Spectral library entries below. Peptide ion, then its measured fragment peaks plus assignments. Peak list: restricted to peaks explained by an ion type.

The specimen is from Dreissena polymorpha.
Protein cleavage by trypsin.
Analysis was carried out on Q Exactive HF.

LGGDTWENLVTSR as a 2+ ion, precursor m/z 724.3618
```
mass=143.118, height=15 a2
mass=159.092, height=36 imm(W)
mass=171.113, height=27 b2
mass=175.119, height=61 y1
mass=200.140, height=14 a3
mass=228.134, height=24 b3
mass=245.127, height=18 y2-NH3
mass=262.151, height=29 y2
mass=331.126, height=15 int. GGDT
mass=343.160, height=25 b4
mass=363.200, height=63 y3
mass=462.269, height=39 y4
mass=575.354, height=18 y5
mass=689.397, height=63 y6
mass=818.438, height=100 y7
mass=1004.516, height=81 y8
mass=1105.564, height=32 y9
mass=1277.616, height=14 y11
mass=1334.641, height=28 y12
```
Conf.: secure

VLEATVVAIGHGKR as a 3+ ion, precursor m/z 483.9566
```
mass=110.072, height=67 imm(H)
mass=175.119, height=78 y1
mass=185.165, height=100 a2
mass=213.160, height=31 b2
mass=334.202, height=11 y6++
mass=369.721, height=21 y7++
mass=554.315, height=52 y5
mass=667.402, height=32 y6
mass=738.434, height=78 y7
mass=837.506, height=63 y8
mass=936.581, height=22 y9
```
Conf.: secure

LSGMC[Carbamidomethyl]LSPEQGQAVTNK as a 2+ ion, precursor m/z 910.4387
```
mass=129.103, height=11 y1-H2O
mass=133.043, height=13 imm(C(cam))
mass=147.113, height=6 y1
mass=183.113, height=3 b2-H2O
mass=227.102, height=4 int. PE
mass=240.134, height=23 b3-H2O
mass=244.130, height=3 y2-NH3
mass=246.127, height=13 int. C[Carbamidomethyl]L-CO
mass=258.090, height=3 int. SGM-H2O
mass=258.144, height=21 b3
mass=261.156, height=13 y2
mass=274.124, height=11 int. C[Carbamidomethyl]L
mass=276.102, height=4 int. SGM
mass=292.077, height=4 int. MC[Carbamidomethyl]
mass=343.143, height=3 int. C[Carbamidomethyl]LS-H2O
mass=349.100, height=11 int. GMC[Carbamidomethyl]
mass=355.161, height=10 int. PEQ
mass=361.152, height=10 int. C[Carbamidomethyl]LS
mass=362.203, height=31 y3
mass=371.174, height=3 b4-H2O
mass=389.186, height=3 b4
mass=436.129, height=10 int. SGMC[Carbamidomethyl]
mass=458.206, height=9 int. C[Carbamidomethyl]LSP
mass=461.271, height=10 y4
mass=531.204, height=4 b5-H2O
mass=532.311, height=18 y5
mass=540.241, height=8 int. PEQGQ
mass=549.215, height=16 b5
mass=611.278, height=9 int. PEQGQA
mass=717.389, height=17 y7
mass=828.420, height=10 y8-NH3
mass=845.447, height=10 y8
mass=974.484, height=3 y9
mass=1054.515, height=12 y10-NH3
mass=1071.541, height=100 y10
mass=1140.572, height=4 y11-H2O
mass=1141.552, height=7 y11-NH3
mass=1158.575, height=62 y11
mass=1271.656, height=17 y12
```
Conf.: secure